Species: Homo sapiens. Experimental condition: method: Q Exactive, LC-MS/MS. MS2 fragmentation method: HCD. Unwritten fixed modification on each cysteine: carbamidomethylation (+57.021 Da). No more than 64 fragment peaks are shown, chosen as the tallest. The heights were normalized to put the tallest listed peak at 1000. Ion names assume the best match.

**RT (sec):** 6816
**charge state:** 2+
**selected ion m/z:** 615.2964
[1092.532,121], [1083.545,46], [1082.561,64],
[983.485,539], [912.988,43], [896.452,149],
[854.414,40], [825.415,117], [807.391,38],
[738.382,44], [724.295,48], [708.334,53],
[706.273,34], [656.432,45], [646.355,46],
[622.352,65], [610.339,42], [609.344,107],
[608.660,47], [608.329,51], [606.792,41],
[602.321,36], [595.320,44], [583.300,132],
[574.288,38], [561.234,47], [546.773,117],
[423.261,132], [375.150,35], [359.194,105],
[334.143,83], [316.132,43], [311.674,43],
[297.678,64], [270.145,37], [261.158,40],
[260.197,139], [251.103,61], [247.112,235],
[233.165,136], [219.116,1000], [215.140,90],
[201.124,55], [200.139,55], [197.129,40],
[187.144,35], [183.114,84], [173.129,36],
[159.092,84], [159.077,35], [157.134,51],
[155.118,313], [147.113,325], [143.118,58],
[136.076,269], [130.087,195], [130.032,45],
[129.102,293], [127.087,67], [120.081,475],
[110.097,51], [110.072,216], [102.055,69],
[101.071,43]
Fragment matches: E immonium at 102.055, y1-H2O at 129.102, y1-NH3 at 130.087, Y immonium at 136.076, y1 at 147.113, internal-SA at 159.077, W immonium at 159.092, b2-CH4SO at 183.114, a2 at 219.116, b2 at 247.112, y2 at 260.197, b3-CH4SO at 270.145, b3-H2O at 316.132, b3 at 334.143, internal-SASE at 375.150, y3 at 423.261, precursor-CH4SO++ at 583.300, y4 at 609.344, y5 at 738.382, y6 at 825.415, y7 at 896.452, y8 at 983.485, y9 at 1082.561
Peptide call: M[Oxidation]VSASEWYLK - near certain, 99%
Precursor error: -1.3 ppm; Explained intensity: 57%; Bond coverage: 9 of 9; Protein match: 4-hydroxyphenylpyruvate dioxygenase (HPD, P32754); Taxon: Homo sapiens